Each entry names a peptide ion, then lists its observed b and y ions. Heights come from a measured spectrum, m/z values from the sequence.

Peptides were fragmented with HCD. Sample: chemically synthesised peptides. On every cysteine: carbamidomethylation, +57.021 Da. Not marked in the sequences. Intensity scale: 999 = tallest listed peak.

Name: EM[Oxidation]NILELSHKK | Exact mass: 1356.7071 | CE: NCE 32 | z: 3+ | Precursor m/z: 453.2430
ProductMz Height ion
147.113 150 y1+
250.153 40 y4++
275.208 120 y2+
277.085 90 b2+
306.695 100 y5++
371.216 70 y6++
391.128 60 b3+
412.267 450 y3+
427.758 290 y7++
484.300 80 y8++
499.299 999 y4+
504.212 110 b4+
541.322 120 y9++
612.383 519 y5+
614.840 60 y10++
617.296 60 b5+
741.425 320 y6+
746.339 150 b6+
854.509 300 y7+
1081.636 10 y9+

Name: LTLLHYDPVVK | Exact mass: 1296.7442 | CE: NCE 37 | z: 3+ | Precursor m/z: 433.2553
ProductMz Height ion
147.113 599 y1+
215.139 430 b2+
246.181 699 y2+
328.223 30 b3+
345.250 70 y3+
429.229 340 y7++
442.302 999 y4+
485.771 40 y8++
557.329 110 y5+
720.393 180 y6+
856.456 30 b7+
857.452 110 y7+
970.536 30 y8+

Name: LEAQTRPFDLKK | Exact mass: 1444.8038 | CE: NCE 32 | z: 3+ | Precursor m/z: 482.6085
ProductMz Height ion
147.113 260 y1+
243.134 330 b2+
275.208 100 y2+
314.171 30 b3+
388.292 210 y3+
502.798 60 y8++
566.827 100 y9++
602.346 999 y10++
650.356 20 b11++
666.867 599 y11++
747.440 50 y6+
1004.589 20 y8+

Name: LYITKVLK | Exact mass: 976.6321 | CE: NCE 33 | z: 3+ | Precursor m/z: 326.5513
ProductMz Height ion
147.113 622 y1+
260.197 704 y2+
277.155 213 b2+
294.708 33 y5++
351.250 49 y6++
359.265 573 y3+
432.781 16 y7++
487.360 246 y4+
588.408 999 y5+
701.492 197 y6+